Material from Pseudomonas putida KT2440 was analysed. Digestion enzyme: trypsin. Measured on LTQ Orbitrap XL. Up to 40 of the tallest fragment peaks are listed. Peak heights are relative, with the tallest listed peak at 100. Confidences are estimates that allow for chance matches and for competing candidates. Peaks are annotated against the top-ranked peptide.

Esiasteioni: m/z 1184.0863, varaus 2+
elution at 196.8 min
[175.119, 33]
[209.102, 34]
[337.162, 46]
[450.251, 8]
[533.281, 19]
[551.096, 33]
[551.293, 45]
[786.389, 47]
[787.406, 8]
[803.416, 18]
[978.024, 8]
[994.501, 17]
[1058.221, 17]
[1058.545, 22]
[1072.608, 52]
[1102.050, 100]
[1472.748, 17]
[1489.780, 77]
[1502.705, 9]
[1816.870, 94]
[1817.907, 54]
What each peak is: 175.119 is y1, 994.501 is y8, 1489.780 is y13, 209.102 is b2, 337.162 is b3, 450.251 is b4, 551.293 is b5, 787.406 is b15(2+), 1816.870 is b17, 1472.748 is y13-NH3, 533.281 is b5-H2O
Shortlist:
1. AHQLTPDDPAVLDSLGWVNYR (highly likely)
Formula: C106H159N29O33 | Theoretical neutral mass: 2366.1655 Da | Mass error: -3.2 ppm | Intensity explained: 52% | Cleavages seen: 9 of 20 | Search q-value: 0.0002 | Protein match: Conserved hypothetical TPR repeat protein (PP_0725, Q88PX3) | Organism: Pseudomonas putida | Neutral mass: 2366.158 Da